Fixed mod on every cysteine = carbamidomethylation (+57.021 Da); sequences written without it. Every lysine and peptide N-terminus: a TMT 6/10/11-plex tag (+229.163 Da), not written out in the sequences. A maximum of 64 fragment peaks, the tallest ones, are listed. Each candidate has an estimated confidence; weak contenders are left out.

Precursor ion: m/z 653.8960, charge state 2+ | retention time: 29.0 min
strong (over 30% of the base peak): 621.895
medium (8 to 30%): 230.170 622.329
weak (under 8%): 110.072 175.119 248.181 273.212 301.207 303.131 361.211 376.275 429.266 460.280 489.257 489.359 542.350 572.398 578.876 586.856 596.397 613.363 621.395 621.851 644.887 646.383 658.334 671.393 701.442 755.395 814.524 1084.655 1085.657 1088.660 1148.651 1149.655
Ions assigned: y1 +K at 376.275 | y2 +L at 489.359 | b1 +A at 301.207 | b2 +Q at 429.266 | b3 +L at 542.350 | b4 +E at 671.393 | y3-CH4SO at 572.398 | y4-CH4SO at 701.442 | y5-CH4SO at 814.524 | a1 at 273.212 | prec-CH4SO(2+) at 621.895 | prec-H2O(2+) at 644.887 | whole tag at 230.170
Best candidate: AQLEM(+15.99)LK [fairly confident, 90%]
Theoretical neutral mass: 1305.7732 Da; Matched intensity: 70%; Backbone bonds with an ion: 6 of 6; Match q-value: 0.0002; From protein: ATP synthase subunit delta (atpH, A0ABX6NIG0)

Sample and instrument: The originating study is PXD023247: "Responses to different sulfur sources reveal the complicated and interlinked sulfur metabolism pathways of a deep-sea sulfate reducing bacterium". Origin (species): Oceanidesulfovibrio marinus. Sample details: run type: fraction series; strain: CS1; material: cells. Protease used: trypsin. Fragment spectra were generated by HCD and measured on Q Exactive Plus.